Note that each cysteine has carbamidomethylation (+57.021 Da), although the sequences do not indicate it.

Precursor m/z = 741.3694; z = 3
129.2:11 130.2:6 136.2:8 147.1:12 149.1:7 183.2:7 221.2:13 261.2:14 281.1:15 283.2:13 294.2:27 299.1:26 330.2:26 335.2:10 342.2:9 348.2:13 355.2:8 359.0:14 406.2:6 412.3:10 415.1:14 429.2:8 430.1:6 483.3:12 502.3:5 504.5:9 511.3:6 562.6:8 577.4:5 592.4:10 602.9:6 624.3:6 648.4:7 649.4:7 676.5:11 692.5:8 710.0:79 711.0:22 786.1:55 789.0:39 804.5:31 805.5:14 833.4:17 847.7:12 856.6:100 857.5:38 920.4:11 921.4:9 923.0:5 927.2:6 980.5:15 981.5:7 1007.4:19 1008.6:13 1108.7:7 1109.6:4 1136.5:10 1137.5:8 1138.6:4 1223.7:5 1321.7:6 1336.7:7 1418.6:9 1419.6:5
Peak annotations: y1-H2O = 129.2; imm(Y) = 136.2; y1 = 147.1; y2-NH3 = 261.2; b3-H2O = 330.2; y3 = 335.2; b3 = 348.2; y4 = 406.2; a4 = 483.3; y9²⁺ = 504.5; b4 = 511.3; y5 = 592.4; y13²⁺ = 710.0; b7 = 804.5; b7 isotope = 805.5; y7 = 833.4; y16-H2O²⁺ = 847.7; y16²⁺ = 856.6; y8 = 920.4; y9 = 1007.4; y9 isotope = 1008.6; y10 = 1136.5; y10 isotope = 1137.5; y12 = 1321.7; y13 = 1418.6; y13 isotope = 1419.6
Putative IDs: {"FSLYPPVPGQESSLQWAGMK": 0.99}
Molecular formula: C103H152N24O29S | Precursor mass error: -0.6 ppm | Matched intensity: 50% | Bonds covered: 12 of 19 | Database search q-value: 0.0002 | Neutral mass: 2221.086 Da | Residues the ladder does not order: F1-L3, P5-V7, G9-Q10, L14-Q15, G18-M19

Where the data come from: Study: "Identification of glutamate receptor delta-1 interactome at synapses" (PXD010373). The sample material stems from Mus musculus. Recorded for this sample: strain: Swiss; material: brain synaptic membrane fraction; time: postnatal day 15; extract: immunoprecipitation, on-bead tryptic digest. Cleaved with trypsin. Measured on Orbitrap Fusion Lumos (HCD). Fragment tolerance: 0.5 m/z.